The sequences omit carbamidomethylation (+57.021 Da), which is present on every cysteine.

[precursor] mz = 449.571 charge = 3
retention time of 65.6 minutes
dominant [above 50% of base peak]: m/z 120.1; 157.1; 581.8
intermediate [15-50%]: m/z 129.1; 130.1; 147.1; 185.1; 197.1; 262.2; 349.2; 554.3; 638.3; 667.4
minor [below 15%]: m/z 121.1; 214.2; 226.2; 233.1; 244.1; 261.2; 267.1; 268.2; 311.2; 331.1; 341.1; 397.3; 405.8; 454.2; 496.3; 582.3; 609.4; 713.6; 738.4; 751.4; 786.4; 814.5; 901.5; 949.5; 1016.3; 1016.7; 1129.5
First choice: ALGRPQDLFSDK (confidence 0.99)
Mods: none; Monoisotopic mass: 1345.6990 Da; Intensity explained: 64%; Bond coverage: 8 of 11
Fragment ions:
120.1: immonium F
129.1: y1-H2O
147.1: y1
157.1: a2
185.1: b2
214.2: a3
244.1: y2-H2O
262.2: y2
331.1: y3-H2O
349.2: y3
496.3: y4
581.8: y10++
609.4: y5
638.3: y11++
738.4: b7
949.5: y8

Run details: The specimen is from Prymnesium parvum. Conditions of this sample: strain: 12B1; material: lyophilized cell pellet; extract: tryptic peptides (urea/SDS lysate). The protein sample was treated with trypsin for digestion. Data were collected with HCD fragmentation on Orbitrap Fusion. Low-resolution MS/MS; allow 0.5 m/z on fragment masses.